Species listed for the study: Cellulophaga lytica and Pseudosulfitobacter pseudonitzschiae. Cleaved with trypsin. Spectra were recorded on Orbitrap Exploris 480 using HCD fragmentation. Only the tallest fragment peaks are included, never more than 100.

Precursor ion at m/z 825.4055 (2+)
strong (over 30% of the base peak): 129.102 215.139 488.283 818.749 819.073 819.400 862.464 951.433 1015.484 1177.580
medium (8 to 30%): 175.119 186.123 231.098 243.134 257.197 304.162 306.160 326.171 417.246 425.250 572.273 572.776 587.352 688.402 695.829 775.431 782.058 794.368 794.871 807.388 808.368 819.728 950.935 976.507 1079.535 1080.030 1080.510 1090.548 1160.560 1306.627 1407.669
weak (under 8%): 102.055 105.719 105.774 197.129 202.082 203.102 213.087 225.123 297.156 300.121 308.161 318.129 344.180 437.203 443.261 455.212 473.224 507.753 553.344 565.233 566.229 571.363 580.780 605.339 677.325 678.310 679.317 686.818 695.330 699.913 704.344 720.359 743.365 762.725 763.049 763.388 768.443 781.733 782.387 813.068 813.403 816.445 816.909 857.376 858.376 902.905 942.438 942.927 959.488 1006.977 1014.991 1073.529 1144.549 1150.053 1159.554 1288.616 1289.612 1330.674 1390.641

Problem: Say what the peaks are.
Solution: a1 at 102.055 | y1 at 175.119 | a2 at 215.139 | b2-18 at 225.123 | b2 at 243.134 | TES-18 internal at 300.121 | y2 at 304.162 | TES internal at 318.129 | b3-18 at 326.171 | b3 at 344.180 | y3 at 417.246 | b4-18 at 455.212 | b4 at 473.224 | y4 at 488.283 | y11-17^2 at 580.780 | y5 at 587.352 | y6 at 688.402 | y13-18^2 at 695.330 | y13-17^2 at 695.829 | y13^2 at 704.344 | y7 at 775.431 | y8 at 862.464 | y9-17 at 959.488 | y9 at 976.507 | y10-17 at 1073.529 | y10 at 1090.548 | y11-17 at 1160.560 | y11 at 1177.580 | y12-18 at 1288.616 | y12-18 13C at 1289.612 | y12 at 1306.627 | y13-17 at 1390.641 | y13 at 1407.669

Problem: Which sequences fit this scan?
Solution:
1. EITESNNSSTVALER: high, 99%

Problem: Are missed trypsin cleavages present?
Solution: No missed cleavages.

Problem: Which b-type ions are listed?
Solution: b2, b3 and b4.